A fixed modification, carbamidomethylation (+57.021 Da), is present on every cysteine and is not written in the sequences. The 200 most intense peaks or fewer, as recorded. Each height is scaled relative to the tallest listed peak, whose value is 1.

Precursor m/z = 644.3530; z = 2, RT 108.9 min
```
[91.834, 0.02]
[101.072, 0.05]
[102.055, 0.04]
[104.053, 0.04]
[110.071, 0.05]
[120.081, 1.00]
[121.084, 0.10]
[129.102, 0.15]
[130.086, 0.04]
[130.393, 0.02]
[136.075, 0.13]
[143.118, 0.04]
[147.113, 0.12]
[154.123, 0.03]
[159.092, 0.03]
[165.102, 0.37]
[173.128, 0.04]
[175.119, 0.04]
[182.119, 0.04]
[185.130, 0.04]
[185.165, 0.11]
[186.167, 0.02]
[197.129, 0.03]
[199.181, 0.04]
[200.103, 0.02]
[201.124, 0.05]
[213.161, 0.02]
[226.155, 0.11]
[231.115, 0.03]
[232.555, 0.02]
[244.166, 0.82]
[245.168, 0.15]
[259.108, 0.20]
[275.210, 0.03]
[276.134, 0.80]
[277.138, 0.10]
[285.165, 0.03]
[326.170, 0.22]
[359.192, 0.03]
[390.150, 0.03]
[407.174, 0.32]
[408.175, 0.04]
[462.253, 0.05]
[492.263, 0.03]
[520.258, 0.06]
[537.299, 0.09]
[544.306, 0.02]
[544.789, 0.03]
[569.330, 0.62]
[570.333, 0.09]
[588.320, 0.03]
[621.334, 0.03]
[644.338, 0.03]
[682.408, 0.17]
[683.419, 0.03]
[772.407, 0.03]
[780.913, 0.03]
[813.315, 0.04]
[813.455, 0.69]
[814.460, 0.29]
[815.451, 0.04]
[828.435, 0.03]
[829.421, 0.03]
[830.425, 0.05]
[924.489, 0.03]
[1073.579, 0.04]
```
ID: [Carbamyl]-RFQMIPLDPK (confidence 90%)
Monoisotopic mass: 1286.6805 Da
Bonds covered: 7 of 9
Protein: Thrombospondin-1 (THBS1, P07996)
Organism: Homo sapiens
Precursor neutral mass: 1286.691 Da
Order not fixed by the main ion series: F2-Q3, P6-L7
Fragment ions:
ion	m/z
y1+	147.113
y2+	244.166
y3+	359.192
y5+	569.330
y5++	285.165
y6+	682.408
y7+	813.455
y9++	544.789
y1-H2O+	129.102
y1-NH3+	130.086
y2-H2O+	226.155
y8-NH3+	924.489
y8-H2O++	462.253
internal FQ	276.134
internal PLD	326.170
internal FQM	407.174
internal FQMI	520.258
imm. Q	101.072
imm. M	104.053
imm. F	120.081
imm. F iso1	121.084
y2+ iso1	245.168
internal FQ iso1	277.138
internal FQM iso1	408.175
y5+ iso1	570.333
y7+ iso1	814.460

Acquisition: Species: Homo sapiens. Recorded for this sample: strain: SKOV3; material: exosomes from cell culture; health: epithelial ovarian cancer; method: Q Exactive LC-MS/MS. Proteins were cut into peptides with trypsin. Fragmentation mode: HCD.